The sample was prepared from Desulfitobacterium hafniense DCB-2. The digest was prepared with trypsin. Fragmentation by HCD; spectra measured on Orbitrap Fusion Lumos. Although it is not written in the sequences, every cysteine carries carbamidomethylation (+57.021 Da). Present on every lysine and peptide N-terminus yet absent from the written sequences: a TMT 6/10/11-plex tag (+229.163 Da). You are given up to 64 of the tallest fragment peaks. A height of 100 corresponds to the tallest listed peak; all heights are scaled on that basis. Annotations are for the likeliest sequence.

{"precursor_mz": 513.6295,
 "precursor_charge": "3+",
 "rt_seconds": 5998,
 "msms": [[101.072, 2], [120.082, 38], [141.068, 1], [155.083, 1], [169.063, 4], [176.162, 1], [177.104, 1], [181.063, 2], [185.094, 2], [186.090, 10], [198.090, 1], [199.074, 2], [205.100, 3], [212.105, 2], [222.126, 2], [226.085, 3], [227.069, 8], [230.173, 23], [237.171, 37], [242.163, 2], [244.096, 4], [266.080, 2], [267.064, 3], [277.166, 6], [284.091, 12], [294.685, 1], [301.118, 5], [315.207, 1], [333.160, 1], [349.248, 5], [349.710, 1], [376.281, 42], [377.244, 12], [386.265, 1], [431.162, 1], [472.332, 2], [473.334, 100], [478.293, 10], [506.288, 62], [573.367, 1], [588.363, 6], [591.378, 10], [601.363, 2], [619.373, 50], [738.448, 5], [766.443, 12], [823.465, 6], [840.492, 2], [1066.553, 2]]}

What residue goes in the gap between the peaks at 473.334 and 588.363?
The gap comes to 115.029. The residue that fits is aspartate (D), residue mass 115.027.

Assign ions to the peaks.
* 376.28 = y1
* 473.33 = y2
* 237.17 = y2^2
* 588.36 = y3
* 294.69 = y3^2
* 377.24 = b1
* 506.29 = b2
* 619.37 = b3
* 766.44 = b4
* 823.47 = b5
* 1066.55 = b7
* 349.71 = y4-18^2
* 601.36 = b3-18
* 349.25 = a1
* 478.29 = a2
* 591.38 = a3
* 738.45 = a4
* 177.10 = internal FG-28
* 186.09 = internal GQ
* 205.10 = internal FG
* 244.10 = internal QD
* 301.12 = internal GQD
* 333.16 = internal FGQ
* 101.07 = imm(Q)
* 120.08 = imm(F)
* 230.17 = whole tag

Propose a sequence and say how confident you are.
FELFGQDPK
P(correct): 0.99